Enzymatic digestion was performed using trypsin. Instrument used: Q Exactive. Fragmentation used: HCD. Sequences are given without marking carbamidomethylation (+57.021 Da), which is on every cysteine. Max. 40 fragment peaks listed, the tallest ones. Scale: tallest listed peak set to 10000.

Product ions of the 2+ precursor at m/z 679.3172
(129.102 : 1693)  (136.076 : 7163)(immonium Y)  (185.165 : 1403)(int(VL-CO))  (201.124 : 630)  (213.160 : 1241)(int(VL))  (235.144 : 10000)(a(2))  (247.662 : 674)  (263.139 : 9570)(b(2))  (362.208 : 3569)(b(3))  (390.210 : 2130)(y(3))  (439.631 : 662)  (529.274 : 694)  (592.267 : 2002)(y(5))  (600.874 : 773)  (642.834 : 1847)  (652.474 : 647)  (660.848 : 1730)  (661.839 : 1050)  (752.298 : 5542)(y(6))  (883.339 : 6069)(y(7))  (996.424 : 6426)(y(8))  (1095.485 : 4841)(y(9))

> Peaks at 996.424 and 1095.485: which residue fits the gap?
The observed gap, 99.061, agrees with the residue mass of valine (V), 99.068.

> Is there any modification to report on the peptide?
None to report.

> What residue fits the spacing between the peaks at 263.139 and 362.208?
They sit 99.069 apart, and that matches valine (V) (residue mass 99.068).

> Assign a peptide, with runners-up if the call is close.
YVVLMCSDQSR (near certain)